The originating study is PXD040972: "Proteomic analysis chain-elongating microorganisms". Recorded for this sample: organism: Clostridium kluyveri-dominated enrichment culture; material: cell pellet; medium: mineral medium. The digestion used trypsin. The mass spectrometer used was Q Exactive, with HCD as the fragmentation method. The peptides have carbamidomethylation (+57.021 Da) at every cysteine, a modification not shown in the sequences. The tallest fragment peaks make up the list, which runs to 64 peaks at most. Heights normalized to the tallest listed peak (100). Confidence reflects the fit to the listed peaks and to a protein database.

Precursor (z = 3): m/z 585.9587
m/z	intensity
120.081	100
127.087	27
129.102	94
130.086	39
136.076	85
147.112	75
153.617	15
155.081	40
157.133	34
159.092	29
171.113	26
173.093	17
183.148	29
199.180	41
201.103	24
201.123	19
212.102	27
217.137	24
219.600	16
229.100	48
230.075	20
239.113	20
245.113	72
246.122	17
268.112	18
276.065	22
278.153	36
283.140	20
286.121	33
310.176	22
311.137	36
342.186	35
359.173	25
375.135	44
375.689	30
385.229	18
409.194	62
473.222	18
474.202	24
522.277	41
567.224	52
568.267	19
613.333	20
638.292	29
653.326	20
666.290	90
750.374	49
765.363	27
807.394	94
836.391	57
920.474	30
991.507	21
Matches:
1. KYDCVVAIGPMIMMK, probability 99%
Modifications: only the fixed ones
Molecular formula: C77H130N18O20S4
Calculated mass: 1754.8592 Da
Error: -2.8 ppm
Bonds covered: 11 of 14
Observed mass: 1754.854 Da
Residues whose order the peaks leave open: K1-C4
Ions assigned:
120.081	100	unknown
127.087	27	int GP-CO
129.102	94	y_1-H2O
130.086	39	y_1-NH3
136.076	85	Y immonium
147.112	75	y_1
153.617	15	unknown
155.081	40	int GP
157.133	34	unknown
159.092	29	unknown
171.113	26	int VA
173.093	17	unknown
183.148	29	unknown
199.180	41	unknown
201.103	24	int PM-CO
201.123	19	unknown
212.102	27	unknown
217.137	24	unknown
219.600	16	unknown
229.100	48	int PM
230.075	20	unknown
239.113	20	unknown
245.113	72	unknown
246.122	17	unknown
268.112	18	unknown
276.065	22	int DC
278.153	36	y_2
283.140	20	unknown
286.121	33	int GPM
310.176	22	unknown
311.137	36	unknown
342.186	35	int PMI
359.173	25	int CVV
375.135	44	int DCV
375.689	30	y_6^2
385.229	18	unknown
409.194	62	y_3
473.222	18	int PMIM
474.202	24	int DCVV
522.277	41	y_4
567.224	52	b_4
568.267	19	unknown
613.333	20	unknown
638.292	29	a_5
653.326	20	y_5
666.290	90	b_5
750.374	49	y_6
765.363	27	b_6
807.394	94	y_7
836.391	57	b_7
920.474	30	y_8
991.507	21	y_9